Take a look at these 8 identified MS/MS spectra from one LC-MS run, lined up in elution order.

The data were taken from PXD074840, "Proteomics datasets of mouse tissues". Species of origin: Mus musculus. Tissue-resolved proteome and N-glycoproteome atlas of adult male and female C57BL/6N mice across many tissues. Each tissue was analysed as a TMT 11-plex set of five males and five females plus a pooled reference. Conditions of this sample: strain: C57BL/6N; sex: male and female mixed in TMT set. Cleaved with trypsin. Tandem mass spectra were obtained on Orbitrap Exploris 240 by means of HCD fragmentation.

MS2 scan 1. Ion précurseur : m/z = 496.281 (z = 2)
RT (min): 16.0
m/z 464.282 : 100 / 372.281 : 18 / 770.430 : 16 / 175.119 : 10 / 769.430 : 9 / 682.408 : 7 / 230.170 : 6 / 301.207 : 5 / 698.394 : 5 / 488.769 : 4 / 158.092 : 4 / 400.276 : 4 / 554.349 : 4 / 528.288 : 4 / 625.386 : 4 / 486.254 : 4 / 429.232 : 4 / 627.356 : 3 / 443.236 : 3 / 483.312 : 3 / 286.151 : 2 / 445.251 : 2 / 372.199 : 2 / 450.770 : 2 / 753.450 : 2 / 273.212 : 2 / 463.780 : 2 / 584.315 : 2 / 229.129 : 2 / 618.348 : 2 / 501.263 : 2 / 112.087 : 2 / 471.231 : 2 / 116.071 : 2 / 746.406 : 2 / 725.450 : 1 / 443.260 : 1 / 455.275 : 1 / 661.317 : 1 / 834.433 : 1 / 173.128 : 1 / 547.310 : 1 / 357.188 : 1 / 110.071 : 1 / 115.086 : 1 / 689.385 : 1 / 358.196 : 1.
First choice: (+229.16)-AVM(+15.99)AAGAR (0.99)
Protein's organism: Mus musculus
Neutral mass: 990.547 Da
Peak identities:
m/z 464.282 : 100 (precursor-CH4SO 2+) / 372.281 : 18 (a2) / 770.430 : 16 (unassigned) / 175.119 : 10 (y1) / 769.430 : 9 (unassigned) / 682.408 : 7 (b6-CH4SO) / 230.170 : 6 (tag ion) / 301.207 : 5 (b1) / 698.394 : 5 (unassigned) / 488.769 : 4 (unassigned) / 158.092 : 4 (y1-NH3) / 400.276 : 4 (b2) / 554.349 : 4 (b4-CH4SO) / 528.288 : 4 (y6-CH4SO) / 625.386 : 4 (b5-CH4SO) / 486.254 : 4 (unassigned) / 429.232 : 4 (unassigned) / 627.356 : 3 (y7-CH4SO) / 443.236 : 3 (unassigned) / 483.312 : 3 (b3-CH4SO) / 286.151 : 2 (y3-NH3) / 445.251 : 2 (y5) / 372.199 : 2 (unassigned) / 450.770 : 2 (unassigned) / 753.450 : 2 (b7-CH4SO) / 273.212 : 2 (a1) / 463.780 : 2 (unassigned) / 584.315 : 2 (unassigned) / 229.129 : 2 (y2-NH3) / 618.348 : 2 (b4) / 501.263 : 2 (unassigned) / 112.087 : 2 (immonium R-NH3) / 471.231 : 2 (unassigned) / 116.071 : 2 (unassigned) / 746.406 : 2 (b6) / 725.450 : 1 (unassigned) / 443.260 : 1 (unassigned) / 455.275 : 1 (unassigned) / 661.317 : 1 (unassigned) / 834.433 : 1 (unassigned) / 173.128 : 1 (unassigned) / 547.310 : 1 (b3) / 357.188 : 1 (y4-NH3) / 110.071 : 1 (unassigned) / 115.086 : 1 (unassigned) / 689.385 : 1 (b5) / 358.196 : 1 (unassigned).

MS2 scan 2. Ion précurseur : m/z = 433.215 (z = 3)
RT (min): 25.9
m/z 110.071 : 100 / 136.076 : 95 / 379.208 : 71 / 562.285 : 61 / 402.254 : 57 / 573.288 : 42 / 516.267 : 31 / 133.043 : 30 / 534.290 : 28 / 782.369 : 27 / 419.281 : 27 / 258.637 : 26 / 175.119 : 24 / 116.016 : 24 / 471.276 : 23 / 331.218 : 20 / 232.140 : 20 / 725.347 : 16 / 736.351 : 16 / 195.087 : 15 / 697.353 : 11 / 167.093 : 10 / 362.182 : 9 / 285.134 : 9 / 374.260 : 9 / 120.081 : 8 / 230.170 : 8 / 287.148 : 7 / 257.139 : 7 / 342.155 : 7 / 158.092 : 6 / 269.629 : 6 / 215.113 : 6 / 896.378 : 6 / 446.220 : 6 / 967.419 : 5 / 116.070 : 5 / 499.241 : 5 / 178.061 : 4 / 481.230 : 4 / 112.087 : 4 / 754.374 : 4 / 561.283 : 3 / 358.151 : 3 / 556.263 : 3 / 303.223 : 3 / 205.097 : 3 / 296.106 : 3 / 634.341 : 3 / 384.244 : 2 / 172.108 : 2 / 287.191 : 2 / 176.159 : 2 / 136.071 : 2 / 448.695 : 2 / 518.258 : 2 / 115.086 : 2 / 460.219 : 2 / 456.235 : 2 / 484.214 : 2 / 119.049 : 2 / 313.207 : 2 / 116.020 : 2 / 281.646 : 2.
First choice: (+229.16)-TAC(+57.02)YGHFGR (0.99)
Protein's organism: Mus musculus
Neutral mass: 1296.623 Da
Peak identities:
m/z 110.071 : 100 (immonium H) / 136.076 : 95 (immonium Y) / 379.208 : 71 (y3) / 562.285 : 61 (b3) / 402.254 : 57 (b2) / 573.288 : 42 (y5) / 516.267 : 31 (y4) / 133.043 : 30 (immonium C(cam)) / 534.290 : 28 (a3) / 782.369 : 27 (b5) / 419.281 : 27 (unassigned) / 258.637 : 26 (y4 2+) / 175.119 : 24 (y1) / 116.016 : 24 (unassigned) / 471.276 : 23 (unassigned) / 331.218 : 20 (b1) / 232.140 : 20 (y2) / 725.347 : 16 (b4) / 736.351 : 16 (y6) / 195.087 : 15 (internal GH) / 697.353 : 11 (a4) / 167.093 : 10 (internal GH-CO) / 362.182 : 9 (y3-NH3) / 285.134 : 9 (internal HF) / 374.260 : 9 (a2) / 120.081 : 8 (immonium F) / 230.170 : 8 (tag ion) / 287.148 : 7 (y5 2+) / 257.139 : 7 (internal HF-CO) / 342.155 : 7 (internal GHF) / 158.092 : 6 (y1-NH3) / 269.629 : 6 (unassigned) / 215.113 : 6 (y2-NH3) / 896.378 : 6 (y7) / 446.220 : 6 (unassigned) / 967.419 : 5 (y8) / 116.070 : 5 (unassigned) / 499.241 : 5 (y4-NH3) / 178.061 : 4 (unassigned) / 481.230 : 4 (unassigned) / 112.087 : 4 (immonium R-NH3) / 754.374 : 4 (a5) / 561.283 : 3 (unassigned) / 358.151 : 3 (internal YGH) / 556.263 : 3 (y5-NH3) / 303.223 : 3 (a1) / 205.097 : 3 (internal FG) / 296.106 : 3 (unassigned) / 634.341 : 3 (unassigned) / 384.244 : 2 (b2-H2O) / 172.108 : 2 (unassigned) / 287.191 : 2 (unassigned) / 176.159 : 2 (unassigned) / 136.071 : 2 (unassigned) / 448.695 : 2 (y7 2+) / 518.258 : 2 (unassigned) / 115.086 : 2 (unassigned) / 460.219 : 2 (b6 2+) / 456.235 : 2 (unassigned) / 484.214 : 2 (y8 2+) / 119.049 : 2 (unassigned) / 313.207 : 2 (unassigned) / 116.020 : 2 (unassigned) / 281.646 : 2 (unassigned).

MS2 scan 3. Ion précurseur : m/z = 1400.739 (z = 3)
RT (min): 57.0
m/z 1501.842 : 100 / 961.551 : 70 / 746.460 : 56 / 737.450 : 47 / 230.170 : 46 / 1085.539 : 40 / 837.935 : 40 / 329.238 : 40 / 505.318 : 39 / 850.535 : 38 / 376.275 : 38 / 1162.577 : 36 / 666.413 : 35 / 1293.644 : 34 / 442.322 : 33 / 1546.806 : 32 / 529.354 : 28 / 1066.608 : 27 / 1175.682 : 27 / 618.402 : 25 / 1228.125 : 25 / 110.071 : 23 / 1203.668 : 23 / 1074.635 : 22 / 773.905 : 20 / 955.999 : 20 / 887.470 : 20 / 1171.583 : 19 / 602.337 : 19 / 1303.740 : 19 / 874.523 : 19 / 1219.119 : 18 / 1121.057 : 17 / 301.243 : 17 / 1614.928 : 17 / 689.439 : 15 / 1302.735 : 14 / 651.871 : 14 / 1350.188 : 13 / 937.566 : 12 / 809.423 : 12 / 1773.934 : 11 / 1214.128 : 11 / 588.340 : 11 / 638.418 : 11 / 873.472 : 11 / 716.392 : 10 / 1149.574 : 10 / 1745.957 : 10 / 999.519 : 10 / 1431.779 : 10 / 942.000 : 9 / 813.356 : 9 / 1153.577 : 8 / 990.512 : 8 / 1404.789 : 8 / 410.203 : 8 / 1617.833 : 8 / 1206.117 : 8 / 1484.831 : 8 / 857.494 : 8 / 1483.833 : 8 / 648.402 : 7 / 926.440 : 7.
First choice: (+229.16)-VISHAISEHVEDAGVHSGDATLMLPTQTISQGAIEK(+229.16) (0.99)
Protein's organism: Mus musculus
Neutral mass: 4199.195 Da
Peak identities:
m/z 1501.842 : 100 (y12) / 961.551 : 70 (y7) / 746.460 : 56 (y5) / 737.450 : 47 (b5) / 230.170 : 46 (tag ion) / 1085.539 : 40 (b19 2+) / 837.935 : 40 (b14 2+) / 329.238 : 40 (b1) / 505.318 : 39 (y2) / 850.535 : 38 (b6) / 376.275 : 38 (y1) / 1162.577 : 36 (b21-H2O 2+) / 666.413 : 35 (b4) / 1293.644 : 34 (b23 2+) / 442.322 : 33 (b2) / 1546.806 : 32 (b12) / 529.354 : 28 (b3) / 1066.608 : 27 (b8) / 1175.682 : 27 (y9) / 618.402 : 25 (y3) / 1228.125 : 25 (b22 2+) / 110.071 : 23 (immonium H) / 1203.668 : 23 (b9) / 1074.635 : 22 (y8) / 773.905 : 20 (b12 2+) / 955.999 : 20 (b16 2+) / 887.470 : 20 (b15 2+) / 1171.583 : 19 (b21 2+) / 602.337 : 19 (b9 2+) / 1303.740 : 19 (y10) / 874.523 : 19 (y6) / 1219.119 : 18 (b22-H2O 2+) / 1121.057 : 17 (b20 2+) / 301.243 : 17 (a1) / 1614.928 : 17 (y13) / 689.439 : 15 (y4) / 1302.735 : 14 (b10) / 651.871 : 14 (b10 2+) / 1350.188 : 13 (b24 2+) / 937.566 : 12 (b7) / 809.423 : 12 (b13 2+) / 1773.934 : 11 (b15) / 1214.128 : 11 (unassigned) / 588.340 : 11 (y9 2+) / 638.418 : 11 (a4) / 873.472 : 11 (unassigned) / 716.392 : 10 (b11 2+) / 1149.574 : 10 (unassigned) / 1745.957 : 10 (y14) / 999.519 : 10 (b17 2+) / 1431.779 : 10 (b11) / 942.000 : 9 (unassigned) / 813.356 : 9 (unassigned) / 1153.577 : 8 (unassigned) / 990.512 : 8 (b17-H2O 2+) / 1404.789 : 8 (y11) / 410.203 : 8 (unassigned) / 1617.833 : 8 (b13) / 1206.117 : 8 (unassigned) / 1484.831 : 8 (y12-H2O isotope) / 857.494 : 8 (y6-NH3) / 1483.833 : 8 (y12-H2O) / 648.402 : 7 (b4-H2O) / 926.440 : 7 (unassigned).

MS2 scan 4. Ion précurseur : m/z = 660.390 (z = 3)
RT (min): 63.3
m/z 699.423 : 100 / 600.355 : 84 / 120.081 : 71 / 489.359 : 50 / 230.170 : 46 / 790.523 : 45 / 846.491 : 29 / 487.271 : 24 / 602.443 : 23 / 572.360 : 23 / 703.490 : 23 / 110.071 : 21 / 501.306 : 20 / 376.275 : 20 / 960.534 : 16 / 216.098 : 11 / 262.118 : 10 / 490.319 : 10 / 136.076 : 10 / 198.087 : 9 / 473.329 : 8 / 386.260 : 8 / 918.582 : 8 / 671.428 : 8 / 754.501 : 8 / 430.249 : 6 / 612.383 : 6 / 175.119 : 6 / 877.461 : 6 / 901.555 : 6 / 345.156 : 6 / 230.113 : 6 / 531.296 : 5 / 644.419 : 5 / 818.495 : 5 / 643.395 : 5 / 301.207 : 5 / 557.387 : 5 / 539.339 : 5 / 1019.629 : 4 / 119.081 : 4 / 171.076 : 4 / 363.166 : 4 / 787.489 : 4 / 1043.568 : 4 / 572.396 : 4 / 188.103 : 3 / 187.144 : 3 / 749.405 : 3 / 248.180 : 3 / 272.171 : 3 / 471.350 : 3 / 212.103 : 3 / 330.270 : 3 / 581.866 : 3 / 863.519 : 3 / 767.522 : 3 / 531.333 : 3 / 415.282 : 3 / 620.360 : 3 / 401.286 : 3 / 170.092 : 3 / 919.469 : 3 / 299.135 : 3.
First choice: (+229.16)-AEGIVFNTQSTIK(+229.16)L (0.99)
Protein's organism: Mus musculus
Neutral mass: 1978.148 Da
Peak identities:
m/z 699.423 : 100 (b5) / 600.355 : 84 (b4) / 120.081 : 71 (immonium F) / 489.359 : 50 (y2) / 230.170 : 46 (tag ion) / 790.523 : 45 (y5) / 846.491 : 29 (b6) / 487.271 : 24 (b3) / 602.443 : 23 (y3) / 572.360 : 23 (a4) / 703.490 : 23 (y4) / 110.071 : 21 (unassigned) / 501.306 : 20 (unassigned) / 376.275 : 20 (unassigned) / 960.534 : 16 (b7) / 216.098 : 11 (internal NT) / 262.118 : 10 (internal FN) / 490.319 : 10 (unassigned) / 136.076 : 10 (unassigned) / 198.087 : 9 (internal NT-H2O) / 473.329 : 8 (unassigned) / 386.260 : 8 (unassigned) / 918.582 : 8 (y6) / 671.428 : 8 (a5) / 754.501 : 8 (unassigned) / 430.249 : 6 (b2) / 612.383 : 6 (unassigned) / 175.119 : 6 (unassigned) / 877.461 : 6 (unassigned) / 901.555 : 6 (y6-NH3) / 345.156 : 6 (internal FNT-H2O) / 230.113 : 6 (internal TQ) / 531.296 : 5 (unassigned) / 644.419 : 5 (unassigned) / 818.495 : 5 (a6) / 643.395 : 5 (unassigned) / 301.207 : 5 (b1) / 557.387 : 5 (unassigned) / 539.339 : 5 (unassigned) / 1019.629 : 4 (y7) / 119.081 : 4 (unassigned) / 171.076 : 4 (unassigned) / 363.166 : 4 (internal FNT) / 787.489 : 4 (unassigned) / 1043.568 : 4 (b8-H2O) / 572.396 : 4 (internal TIK(+229.16)) / 188.103 : 3 (internal NT-CO) / 187.144 : 3 (unassigned) / 749.405 : 3 (unassigned) / 248.180 : 3 (unassigned) / 272.171 : 3 (unassigned) / 471.350 : 3 (y2-H2O) / 212.103 : 3 (internal TQ-H2O) / 330.270 : 3 (unassigned) / 581.866 : 3 (unassigned) / 863.519 : 3 (unassigned) / 767.522 : 3 (unassigned) / 531.333 : 3 (unassigned) / 415.282 : 3 (unassigned) / 620.360 : 3 (unassigned) / 401.286 : 3 (unassigned) / 170.092 : 3 (unassigned) / 919.469 : 3 (unassigned) / 299.135 : 3 (unassigned).

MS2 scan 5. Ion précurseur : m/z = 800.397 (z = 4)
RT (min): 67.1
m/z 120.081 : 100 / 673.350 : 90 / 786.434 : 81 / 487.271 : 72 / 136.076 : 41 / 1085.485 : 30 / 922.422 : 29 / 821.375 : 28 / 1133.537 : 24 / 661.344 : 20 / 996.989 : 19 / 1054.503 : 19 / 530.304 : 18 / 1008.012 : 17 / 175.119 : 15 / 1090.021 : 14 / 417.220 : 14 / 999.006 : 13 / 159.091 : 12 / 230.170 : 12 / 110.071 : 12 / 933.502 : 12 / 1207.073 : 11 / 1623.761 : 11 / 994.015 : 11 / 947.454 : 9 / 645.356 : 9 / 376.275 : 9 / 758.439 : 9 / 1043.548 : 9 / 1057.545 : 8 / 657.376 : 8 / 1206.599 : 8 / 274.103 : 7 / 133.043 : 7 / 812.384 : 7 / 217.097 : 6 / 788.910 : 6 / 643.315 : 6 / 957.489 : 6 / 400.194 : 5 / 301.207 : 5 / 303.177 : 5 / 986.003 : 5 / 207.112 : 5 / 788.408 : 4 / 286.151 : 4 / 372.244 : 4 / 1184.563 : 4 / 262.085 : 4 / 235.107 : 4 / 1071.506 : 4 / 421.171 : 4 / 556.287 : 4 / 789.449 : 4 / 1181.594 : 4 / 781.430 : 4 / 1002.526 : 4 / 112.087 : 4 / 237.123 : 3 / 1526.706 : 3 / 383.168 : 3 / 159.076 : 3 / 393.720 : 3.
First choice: (+229.16)-AADWLFSADVNRPPGSTVYTC(+57.02)MLNQR (0.99)
Protein's organism: Mus musculus
Neutral mass: 3197.559 Da
Peak identities:
m/z 120.081 : 100 (immonium F) / 673.350 : 90 (b4) / 786.434 : 81 (b5) / 487.271 : 72 (b3) / 136.076 : 41 (immonium Y) / 1085.485 : 30 (y8) / 922.422 : 29 (y7) / 821.375 : 28 (y6) / 1133.537 : 24 (y20 2+) / 661.344 : 20 (y5) / 996.989 : 19 (y17 2+) / 1054.503 : 19 (y18 2+) / 530.304 : 18 (y4) / 1008.012 : 17 (b17 2+) / 175.119 : 15 (y1) / 1090.021 : 14 (y19 2+) / 417.220 : 14 (y3) / 999.006 : 13 (b17-H2O 2+) / 159.091 : 12 (immonium W) / 230.170 : 12 (tag ion) / 110.071 : 12 (unassigned) / 933.502 : 12 (b6) / 1207.073 : 11 (y21 2+) / 1623.761 : 11 (y14) / 994.015 : 11 (unassigned) / 947.454 : 9 (y16 2+) / 645.356 : 9 (a4) / 376.275 : 9 (unassigned) / 758.439 : 9 (a5) / 1043.548 : 9 (unassigned) / 1057.545 : 8 (b18 2+) / 657.376 : 8 (unassigned) / 1206.599 : 8 (b9) / 274.103 : 7 (internal SAD) / 133.043 : 7 (immonium C(cam)) / 812.384 : 7 (y14 2+) / 217.097 : 6 (internal FS-H2O) / 788.910 : 6 (b12 2+ isotope) / 643.315 : 6 (unassigned) / 957.489 : 6 (b16 2+) / 400.194 : 5 (y3-NH3) / 301.207 : 5 (b1) / 303.177 : 5 (y2) / 986.003 : 5 (unassigned) / 207.112 : 5 (internal FS-CO) / 788.408 : 4 (b12 2+) / 286.151 : 4 (y2-NH3) / 372.244 : 4 (b2) / 1184.563 : 4 (y9) / 262.085 : 4 (internal TC(+57.02)) / 235.107 : 4 (internal FS) / 1071.506 : 4 (unassigned) / 421.171 : 4 (internal FSAD) / 556.287 : 4 (unassigned) / 789.449 : 4 (unassigned) / 1181.594 : 4 (unassigned) / 781.430 : 4 (unassigned) / 1002.526 : 4 (b7-H2O) / 112.087 : 4 (immonium R-NH3) / 237.123 : 3 (unassigned) / 1526.706 : 3 (y13) / 383.168 : 3 (unassigned) / 159.076 : 3 (internal SA) / 393.720 : 3 (unassigned).

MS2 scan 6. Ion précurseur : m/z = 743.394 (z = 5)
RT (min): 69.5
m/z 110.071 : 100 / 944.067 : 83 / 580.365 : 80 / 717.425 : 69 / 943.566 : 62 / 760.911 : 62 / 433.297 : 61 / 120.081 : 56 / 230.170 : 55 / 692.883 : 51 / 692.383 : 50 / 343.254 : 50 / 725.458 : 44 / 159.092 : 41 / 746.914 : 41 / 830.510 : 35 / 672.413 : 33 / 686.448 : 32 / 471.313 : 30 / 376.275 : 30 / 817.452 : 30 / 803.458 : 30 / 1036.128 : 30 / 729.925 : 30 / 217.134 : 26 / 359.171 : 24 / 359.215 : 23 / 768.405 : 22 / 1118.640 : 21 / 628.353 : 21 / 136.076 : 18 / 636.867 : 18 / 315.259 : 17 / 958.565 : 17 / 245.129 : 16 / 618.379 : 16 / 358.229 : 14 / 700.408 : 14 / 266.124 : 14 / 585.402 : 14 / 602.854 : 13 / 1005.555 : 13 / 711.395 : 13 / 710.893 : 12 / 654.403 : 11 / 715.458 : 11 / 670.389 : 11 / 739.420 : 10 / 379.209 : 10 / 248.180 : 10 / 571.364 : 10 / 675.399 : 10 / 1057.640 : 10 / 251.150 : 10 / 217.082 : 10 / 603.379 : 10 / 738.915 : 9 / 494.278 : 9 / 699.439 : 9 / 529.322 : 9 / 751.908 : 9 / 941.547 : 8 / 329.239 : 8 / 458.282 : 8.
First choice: (+229.16)-QIFGQTTIHQHIPFNWDSEFVQLHFGK(+229.16) (0.99)
Protein's organism: Mus musculus
Neutral mass: 3711.934 Da
Peak identities:
m/z 110.071 : 100 (immonium H) / 944.067 : 83 (unassigned) / 580.365 : 80 (y3) / 717.425 : 69 (y4) / 943.566 : 62 (unassigned) / 760.911 : 62 (b11 2+) / 433.297 : 61 (y2) / 120.081 : 56 (immonium F) / 230.170 : 55 (tag ion) / 692.883 : 51 (b10 2+ isotope) / 692.383 : 50 (b10 2+) / 343.254 : 50 (unassigned) / 725.458 : 44 (unassigned) / 159.092 : 41 (immonium W) / 746.914 : 41 (unassigned) / 830.510 : 35 (y5) / 672.413 : 33 (unassigned) / 686.448 : 32 (unassigned) / 471.313 : 30 (b2) / 376.275 : 30 (y1) / 817.452 : 30 (b12 2+) / 803.458 : 30 (b5) / 1036.128 : 30 (unassigned) / 729.925 : 30 (unassigned) / 217.134 : 26 (internal PF-CO) / 359.171 : 24 (internal PFN) / 359.215 : 23 (y4 2+) / 768.405 : 22 (y11 2+) / 1118.640 : 21 (b8) / 628.353 : 21 (b9 2+) / 136.076 : 18 (unassigned) / 636.867 : 18 (unassigned) / 315.259 : 17 (unassigned) / 958.565 : 17 (y6) / 245.129 : 16 (internal PF) / 618.379 : 16 (b3) / 358.229 : 14 (b1) / 700.408 : 14 (unassigned) / 266.124 : 14 (internal HQ) / 585.402 : 14 (unassigned) / 602.854 : 13 (y8 2+) / 1005.555 : 13 (b7) / 711.395 : 13 (y10 2+ isotope) / 710.893 : 12 (y10 2+) / 654.403 : 11 (unassigned) / 715.458 : 11 (unassigned) / 670.389 : 11 (unassigned) / 739.420 : 10 (unassigned) / 379.209 : 10 (internal IHQ) / 248.180 : 10 (unassigned) / 571.364 : 10 (unassigned) / 675.399 : 10 (b4) / 1057.640 : 10 (y7) / 251.150 : 10 (internal IH) / 217.082 : 10 (internal SE) / 603.379 : 10 (unassigned) / 738.915 : 9 (unassigned) / 494.278 : 9 (unassigned) / 699.439 : 9 (unassigned) / 529.322 : 9 (y7 2+) / 751.908 : 9 (b11-H2O 2+) / 941.547 : 8 (y6-NH3) / 329.239 : 8 (unassigned) / 458.282 : 8 (unassigned).

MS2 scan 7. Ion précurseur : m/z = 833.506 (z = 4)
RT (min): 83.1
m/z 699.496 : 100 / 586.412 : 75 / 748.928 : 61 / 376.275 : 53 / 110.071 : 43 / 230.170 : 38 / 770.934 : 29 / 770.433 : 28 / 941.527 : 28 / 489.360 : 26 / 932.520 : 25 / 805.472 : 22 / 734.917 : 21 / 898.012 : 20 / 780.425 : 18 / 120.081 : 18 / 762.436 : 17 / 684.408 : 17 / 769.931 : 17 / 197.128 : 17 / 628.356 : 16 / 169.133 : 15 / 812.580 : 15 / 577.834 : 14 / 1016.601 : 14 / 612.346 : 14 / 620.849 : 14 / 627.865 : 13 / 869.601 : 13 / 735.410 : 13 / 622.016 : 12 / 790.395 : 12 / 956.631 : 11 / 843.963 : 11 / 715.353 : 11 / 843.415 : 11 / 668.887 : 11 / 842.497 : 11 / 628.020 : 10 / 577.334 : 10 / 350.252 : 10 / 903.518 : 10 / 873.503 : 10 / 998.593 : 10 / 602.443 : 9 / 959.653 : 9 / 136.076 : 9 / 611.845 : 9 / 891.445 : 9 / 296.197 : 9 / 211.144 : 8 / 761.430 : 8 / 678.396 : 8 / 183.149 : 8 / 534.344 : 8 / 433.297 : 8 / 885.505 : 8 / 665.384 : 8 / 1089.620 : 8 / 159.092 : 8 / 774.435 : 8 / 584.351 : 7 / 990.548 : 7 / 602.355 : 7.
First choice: (+229.16)-K(+229.16)YGNVFSLELGQSPVVVVSGLPLIK(+229.16) (0.99)
Protein's organism: Mus musculus
Neutral mass: 3329.995 Da
Peak identities:
m/z 699.496 : 100 (y4) / 586.412 : 75 (unassigned) / 748.928 : 61 (b9 2+) / 376.275 : 53 (y1) / 110.071 : 43 (unassigned) / 230.170 : 38 (tag ion) / 770.934 : 29 (unassigned) / 770.433 : 28 (unassigned) / 941.527 : 28 (b13 2+) / 489.360 : 26 (y2) / 932.520 : 25 (b13-H2O 2+) / 805.472 : 22 (b10 2+) / 734.917 : 21 (unassigned) / 898.012 : 20 (b12 2+) / 780.425 : 18 (unassigned) / 120.081 : 18 (immonium F) / 762.436 : 17 (unassigned) / 684.408 : 17 (b8 2+) / 769.931 : 17 (unassigned) / 197.128 : 17 (internal PV) / 628.356 : 16 (unassigned) / 169.133 : 15 (internal PV-CO) / 812.580 : 15 (y5) / 577.834 : 14 (unassigned) / 1016.601 : 14 (unassigned) / 612.346 : 14 (unassigned) / 620.849 : 14 (unassigned) / 627.865 : 13 (b7 2+) / 869.601 : 13 (y6) / 735.410 : 13 (unassigned) / 622.016 : 12 (unassigned) / 790.395 : 12 (unassigned) / 956.631 : 11 (y7) / 843.963 : 11 (unassigned) / 715.353 : 11 (unassigned) / 843.415 : 11 (unassigned) / 668.887 : 11 (unassigned) / 842.497 : 11 (unassigned) / 628.020 : 10 (unassigned) / 577.334 : 10 (unassigned) / 350.252 : 10 (y4 2+) / 903.518 : 10 (unassigned) / 873.503 : 10 (unassigned) / 998.593 : 10 (unassigned) / 602.443 : 9 (y3) / 959.653 : 9 (unassigned) / 136.076 : 9 (immonium Y) / 611.845 : 9 (unassigned) / 891.445 : 9 (unassigned) / 296.197 : 9 (internal PVV) / 211.144 : 8 (internal LP) / 761.430 : 8 (unassigned) / 678.396 : 8 (unassigned) / 183.149 : 8 (internal LP-CO) / 534.344 : 8 (unassigned) / 433.297 : 8 (unassigned) / 885.505 : 8 (unassigned) / 665.384 : 8 (unassigned) / 1089.620 : 8 (unassigned) / 159.092 : 8 (unassigned) / 774.435 : 8 (unassigned) / 584.351 : 7 (b6 2+) / 990.548 : 7 (unassigned) / 602.355 : 7 (unassigned).

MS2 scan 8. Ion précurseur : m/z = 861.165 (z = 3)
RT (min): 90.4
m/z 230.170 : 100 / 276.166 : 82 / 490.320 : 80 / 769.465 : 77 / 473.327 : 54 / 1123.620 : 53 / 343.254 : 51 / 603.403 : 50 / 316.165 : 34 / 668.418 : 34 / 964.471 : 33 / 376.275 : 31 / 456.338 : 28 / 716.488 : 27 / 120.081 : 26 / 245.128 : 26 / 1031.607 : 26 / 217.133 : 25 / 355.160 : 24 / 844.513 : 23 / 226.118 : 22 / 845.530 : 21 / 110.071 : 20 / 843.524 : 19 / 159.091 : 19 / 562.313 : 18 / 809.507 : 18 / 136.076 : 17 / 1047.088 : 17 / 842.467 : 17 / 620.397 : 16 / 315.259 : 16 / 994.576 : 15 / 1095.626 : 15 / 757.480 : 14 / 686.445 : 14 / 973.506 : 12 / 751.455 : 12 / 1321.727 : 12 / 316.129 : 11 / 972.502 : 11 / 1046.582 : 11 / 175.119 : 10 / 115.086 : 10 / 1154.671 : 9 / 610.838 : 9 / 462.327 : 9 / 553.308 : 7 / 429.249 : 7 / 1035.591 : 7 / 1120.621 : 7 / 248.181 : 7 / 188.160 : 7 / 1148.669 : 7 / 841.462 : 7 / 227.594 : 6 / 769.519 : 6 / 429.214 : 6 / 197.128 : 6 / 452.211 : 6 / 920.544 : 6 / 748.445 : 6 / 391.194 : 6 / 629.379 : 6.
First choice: (+229.16)-LFPVAYNLIK(+229.16)PFLSEDTR (0.99)
Protein's organism: Mus musculus
Neutral mass: 2580.473 Da
Peak identities:
m/z 230.170 : 100 (tag ion) / 276.166 : 82 (y2) / 490.320 : 80 (b2) / 769.465 : 77 (unassigned) / 473.327 : 54 (unassigned) / 1123.620 : 53 (unassigned) / 343.254 : 51 (b1) / 603.403 : 50 (unassigned) / 316.165 : 34 (unassigned) / 668.418 : 34 (unassigned) / 964.471 : 33 (y8) / 376.275 : 31 (unassigned) / 456.338 : 28 (unassigned) / 716.488 : 27 (unassigned) / 120.081 : 26 (immonium F) / 245.128 : 26 (unassigned) / 1031.607 : 26 (unassigned) / 217.133 : 25 (unassigned) / 355.160 : 24 (unassigned) / 844.513 : 23 (unassigned) / 226.118 : 22 (unassigned) / 845.530 : 21 (unassigned) / 110.071 : 20 (unassigned) / 843.524 : 19 (unassigned) / 159.091 : 19 (unassigned) / 562.313 : 18 (unassigned) / 809.507 : 18 (b10 2+) / 136.076 : 17 (immonium Y) / 1047.088 : 17 (y16 2+ isotope) / 842.467 : 17 (unassigned) / 620.397 : 16 (unassigned) / 315.259 : 16 (a1) / 994.576 : 15 (unassigned) / 1095.626 : 15 (unassigned) / 757.480 : 14 (b5) / 686.445 : 14 (b4) / 973.506 : 12 (unassigned) / 751.455 : 12 (unassigned) / 1321.727 : 12 (y9) / 316.129 : 11 (unassigned) / 972.502 : 11 (unassigned) / 1046.582 : 11 (y16 2+) / 175.119 : 10 (y1) / 115.086 : 10 (unassigned) / 1154.671 : 9 (unassigned) / 610.838 : 9 (unassigned) / 462.327 : 9 (a2) / 553.308 : 7 (unassigned) / 429.249 : 7 (unassigned) / 1035.591 : 7 (unassigned) / 1120.621 : 7 (unassigned) / 248.181 : 7 (unassigned) / 188.160 : 7 (unassigned) / 1148.669 : 7 (unassigned) / 841.462 : 7 (unassigned) / 227.594 : 6 (unassigned) / 769.519 : 6 (unassigned) / 429.214 : 6 (unassigned) / 197.128 : 6 (unassigned) / 452.211 : 6 (unassigned) / 920.544 : 6 (b6) / 748.445 : 6 (unassigned) / 391.194 : 6 (y3) / 629.379 : 6 (unassigned).